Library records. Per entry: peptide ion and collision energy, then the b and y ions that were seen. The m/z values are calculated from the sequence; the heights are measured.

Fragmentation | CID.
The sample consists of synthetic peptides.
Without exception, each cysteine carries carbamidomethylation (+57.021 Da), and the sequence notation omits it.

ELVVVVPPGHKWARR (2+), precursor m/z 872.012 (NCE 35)
1. 342.202/22% "b3"
2. 441.271/38% "b4"
3. 455.760/4% "y7^2"
4. 504.286/4% "y8^2"
5. 514.300/1% "b10^2"
6. 540.339/31% "b5"
7. 552.812/65% "y9^2"
8. 588.336/4% "y4"
9. 602.346/21% "y10^2"
10. 639.408/6% "b6"
11. 651.881/10% "y11^2"
12. 701.415/22% "y12^2"
13. 716.431/4% "y5"
14. 736.460/2% "b7"
15. 750.949/15% "y13^2"
16. 784.957/6% "b14^2"
17. 807.491/94% "y14^2"
18. 833.513/9% "b8"
19. 853.490/16% "y6"
20. 910.512/4% "y7"
21. 1007.565/6% "y8"
22. 1027.594/4% "b10"
23. 1104.617/100% "y9"
24. 1155.688/2% "b11"
25. 1203.686/16% "y10"
26. 1302.754/8% "y11"
27. 1401.823/4% "y12"
28. 1568.906/34% "b14"

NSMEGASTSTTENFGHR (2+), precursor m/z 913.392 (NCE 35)
1. 312.178/5% "y2"
2. 333.123/5% "b3"
3. 369.199/17% "y3"
4. 462.165/6% "b4"
5. 516.268/19% "y4"
6. 519.187/2% "b5"
7. 590.224/12% "b6"
8. 618.784/4% "y11^2"
9. 630.311/37% "y5"
10. 654.302/6% "y12^2"
11. 677.256/5% "b7"
12. 682.813/22% "y13^2"
13. 747.334/25% "y14^2"
14. 759.353/26% "y6"
15. 778.304/4% "b8"
16. 812.855/51% "y15^2"
17. 856.371/20% "y16^2"
18. 860.401/37% "y7"
19. 865.336/5% "b9"
20. 961.449/47% "y8"
21. 1048.481/77% "y9"
22. 1149.528/63% "y10"
23. 1196.474/2% "b12"
24. 1236.560/100% "y11"
25. 1307.597/19% "y12"
26. 1310.516/2% "b13"
27. 1364.619/53% "y13"
28. 1457.585/7% "b14"
29. 1493.661/17% "y14"
30. 1514.606/2% "b15"
31. 1624.702/2% "y15"
32. 1651.665/11% "b16"

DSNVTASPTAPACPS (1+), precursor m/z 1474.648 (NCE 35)
1. 531.223/43% "y5"
2. 588.262/1% "b6"
3. 602.260/14% "y6"
4. 675.294/3% "b7"
5. 772.347/2% "b8"
6. 800.361/100% "y8"
7. 873.395/4% "b9"
8. 887.393/56% "y9"
9. 944.432/71% "b10"
10. 958.430/10% "y10"
11. 1041.485/3% "b11"
12. 1059.478/13% "y11"
13. 1112.522/16% "b12"
14. 1158.546/4% "y12"
15. 1272.589/80% "y13"
16. 1359.621/2% "y14"
17. 1369.605/4% "b14"

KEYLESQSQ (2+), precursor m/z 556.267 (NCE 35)
1. 234.108/29% "y2"
2. 258.145/5% "b2"
3. 362.167/6% "y3"
4. 421.208/17% "b3"
5. 449.199/68% "y4"
6. 483.232/8% "b8^2"
7. 534.292/49% "b4"
8. 578.242/28% "y5"
9. 663.335/100% "b5"
10. 691.326/16% "y6"
11. 750.367/15% "b6"
12. 854.389/9% "y7"
13. 878.425/51% "b7"
14. 965.457/42% "b8"

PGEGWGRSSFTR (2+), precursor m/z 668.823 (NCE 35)
1. 276.167/2% "y2"
2. 284.124/4% "b3"
3. 341.146/3% "b4"
4. 405.714/1% "y7^2"
5. 423.235/2% "y3"
6. 457.709/1% "b9^2"
7. 498.754/9% "y8^2"
8. 510.267/7% "y4"
9. 527.225/100% "b5"
10. 581.767/2% "b11^2"
11. 584.246/1% "b6"
12. 591.786/3% "y10^2"
13. 597.299/17% "y5"
14. 620.297/6% "y11^2"
15. 740.347/7% "b7"
16. 810.422/2% "y7"
17. 827.379/2% "b8"
18. 914.411/2% "b9"
19. 1061.480/6% "b10"
20. 1162.528/10% "b11"

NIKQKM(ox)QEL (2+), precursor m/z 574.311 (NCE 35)
1. 228.134/17% "b2"
2. 242.648/8% "b4^2"
3. 261.145/2% "y2"
4. 356.229/5% "b3"
5. 389.203/5% "y3"
6. 396.700/2% "y6^2"
7. 444.242/10% "b7^2"
8. 460.747/100% "y7^2"
9. 484.288/14% "b4"
10. 508.763/72% "b8^2"
11. 517.289/53% "y8^2"
12. 536.238/16% "y4"
13. 612.383/12% "b5"
14. 664.333/18% "y5"
15. 759.418/6% "b6"
16. 792.392/29% "y6"
17. 887.477/5% "b7"
18. 920.487/48% "y7"